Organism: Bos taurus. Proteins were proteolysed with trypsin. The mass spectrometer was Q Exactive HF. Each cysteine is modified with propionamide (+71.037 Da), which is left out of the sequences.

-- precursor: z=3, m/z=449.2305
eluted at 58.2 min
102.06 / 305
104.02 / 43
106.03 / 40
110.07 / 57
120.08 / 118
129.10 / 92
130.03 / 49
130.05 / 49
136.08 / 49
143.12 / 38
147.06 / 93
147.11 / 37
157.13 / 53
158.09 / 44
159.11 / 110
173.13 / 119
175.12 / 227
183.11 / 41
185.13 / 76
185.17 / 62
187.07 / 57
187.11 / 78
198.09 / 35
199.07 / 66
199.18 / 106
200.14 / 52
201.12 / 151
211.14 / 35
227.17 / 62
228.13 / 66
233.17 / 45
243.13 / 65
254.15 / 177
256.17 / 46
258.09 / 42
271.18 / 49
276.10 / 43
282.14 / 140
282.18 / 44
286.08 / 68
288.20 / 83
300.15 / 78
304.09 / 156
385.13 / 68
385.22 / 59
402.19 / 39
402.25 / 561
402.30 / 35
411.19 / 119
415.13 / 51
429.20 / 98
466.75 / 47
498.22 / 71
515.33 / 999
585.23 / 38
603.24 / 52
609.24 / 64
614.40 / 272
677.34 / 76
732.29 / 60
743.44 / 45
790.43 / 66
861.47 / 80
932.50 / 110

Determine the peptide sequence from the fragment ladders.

Neutral precursor mass: 1344.670 Da, from m/z 449.2305 at charge 3+.

y ions read from the C-terminal end; the starting point is water plus a proton (19.018):
y1 175.12: +156.10 = R
y2 288.20: +113.08 = L/I
y3 402.25: +114.05 = N
y4 515.33: +113.08 = L/I
y5 614.40: +99.07 = V
y6 743.44: +129.04 = E
Subtract the last y ion from the whole peptide (MH+): 602.24 = a gap (residues unknown)

Reading the b ions from the N-terminus, with a proton (1.007) as the start:
b 187.07: +186.06 = possibly W, or A + D, or E + G
b 300.15: +113.08 = L/I
b 429.20: +129.05 = E
b 603.24: +174.04 = C(+71.04)
b 732.29: +129.05 = E

From these steps alone: {186.06}LECEVLNLR. L = Leu or Ile.

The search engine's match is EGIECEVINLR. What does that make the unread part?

186.06 = EG (calculated 186.064)
Total: 1344.671 Da calculated, 1344.670 Da from the precursor.

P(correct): 0.99
Annotation: 515.33: y4, 402.25: y3, 102.06: a1, 614.40: y5, 175.12: y1, 304.09: int EC, 282.14: b3-H2O, 411.19: b4-H2O, 429.20: b4, 288.20: y2, 300.15: b3, 286.08: int EC-H2O, 228.13: int IN, 243.13: int IE, 732.29: b6, 385.22: y3-NH3, 187.07: b2, 603.24: b5, 200.14: int IN-CO, 271.18: y2-NH3, 743.44: y6, 158.09: y1-NH3, 276.10: int EC-CO, 585.23: b5-H2O